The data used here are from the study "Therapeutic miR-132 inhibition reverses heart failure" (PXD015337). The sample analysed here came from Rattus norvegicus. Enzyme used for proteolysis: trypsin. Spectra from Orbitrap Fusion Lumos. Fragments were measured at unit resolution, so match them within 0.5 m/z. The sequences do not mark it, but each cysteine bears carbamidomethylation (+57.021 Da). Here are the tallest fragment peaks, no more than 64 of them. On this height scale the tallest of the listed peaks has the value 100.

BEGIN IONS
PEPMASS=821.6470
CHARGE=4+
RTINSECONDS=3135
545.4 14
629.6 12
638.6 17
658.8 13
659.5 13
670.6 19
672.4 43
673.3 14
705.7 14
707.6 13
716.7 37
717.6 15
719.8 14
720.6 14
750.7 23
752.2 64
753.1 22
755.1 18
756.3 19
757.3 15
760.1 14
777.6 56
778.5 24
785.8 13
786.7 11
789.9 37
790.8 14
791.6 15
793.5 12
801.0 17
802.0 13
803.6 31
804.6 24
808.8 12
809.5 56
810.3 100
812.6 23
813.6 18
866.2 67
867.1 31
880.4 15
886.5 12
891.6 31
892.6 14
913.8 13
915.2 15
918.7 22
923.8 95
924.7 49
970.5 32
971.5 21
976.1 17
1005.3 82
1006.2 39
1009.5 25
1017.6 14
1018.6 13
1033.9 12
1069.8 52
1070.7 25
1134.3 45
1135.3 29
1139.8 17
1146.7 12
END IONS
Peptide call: MKVWTSGQVEEYDLDADDINSRVEMKPK
Match probability: 99%
Error: +1.6 ppm
Matched intensity: 34%
Observed mass: 3282.559 Da
Residues whose order the peaks leave open: M1-W4, T5-V9, A16-K28
Interpreted peaks: b4 545.4 | y13 2+ 752.2 | b13 2+ 777.6 | y14 2+ 809.5 | y15 2+ 866.2 | b15 2+ 891.6 | y16 2+ 923.8 | y17 2+ 1005.3 | b9 1017.6 | y18 2+ 1069.8 | y19 2+ 1134.3 | b10 or b20-H2O 2+ 1146.7